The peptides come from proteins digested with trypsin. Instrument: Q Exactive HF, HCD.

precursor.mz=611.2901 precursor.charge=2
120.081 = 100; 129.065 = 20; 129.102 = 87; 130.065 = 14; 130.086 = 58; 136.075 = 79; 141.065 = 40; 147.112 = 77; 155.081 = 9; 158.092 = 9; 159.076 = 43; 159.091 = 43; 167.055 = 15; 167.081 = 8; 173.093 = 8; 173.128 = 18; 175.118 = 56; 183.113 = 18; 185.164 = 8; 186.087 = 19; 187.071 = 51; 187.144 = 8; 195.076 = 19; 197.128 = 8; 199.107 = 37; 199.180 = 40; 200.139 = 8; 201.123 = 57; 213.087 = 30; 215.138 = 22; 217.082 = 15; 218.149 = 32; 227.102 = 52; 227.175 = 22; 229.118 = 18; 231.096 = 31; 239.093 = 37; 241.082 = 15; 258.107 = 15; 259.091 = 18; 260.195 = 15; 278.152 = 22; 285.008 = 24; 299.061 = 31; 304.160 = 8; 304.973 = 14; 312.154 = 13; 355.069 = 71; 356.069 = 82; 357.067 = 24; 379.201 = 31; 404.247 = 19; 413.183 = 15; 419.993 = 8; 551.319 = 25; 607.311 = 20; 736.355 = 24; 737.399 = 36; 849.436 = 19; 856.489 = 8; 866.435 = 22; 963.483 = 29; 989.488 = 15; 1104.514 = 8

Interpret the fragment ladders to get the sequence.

From precursor m/z 611.2901 and charge 2+, the neutral mass comes to 1220.566 Da.

Beginning at water plus a proton (19.018), read the y ions from the C-terminus:
y1 147.112: +128.094 = K
y2 218.149: +71.037 = A
y(n) 404.247: +186.098 = a gap (could be W, or S + V, in either order)
y(n) 551.319: +147.072 = F
y(n) 737.399: +186.080 = W
y(n) 866.435: +129.036 = E
y(n) 963.483: +97.048 = P
From the last y ion up to MH+: 258.09 = a gap consistent with E + E

These singly charged ions give only part of the sequence: [258.09]PEWF[186.098]AK.

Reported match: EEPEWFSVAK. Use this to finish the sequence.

EE weighs 258.085, for the gap of 258.09.
SV weighs 186.100, for the gap of 186.098.
The whole peptide comes to 1220.571 Da, against 1220.566 measured.

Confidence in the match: secure, 99%
Peak assignments: y1 (147.112), y2 (218.149), y4 (404.247), y5 (551.319), y6 (737.399), y7 (866.435), y8 (963.483), b2 (259.091), y1-H2O (129.102), y1-NH3 (130.086), y2-H2O (200.139), y2-NH3 (201.123), b2-H2O (241.082), a2 (231.096), imm(F) (120.081), imm(W) (159.091)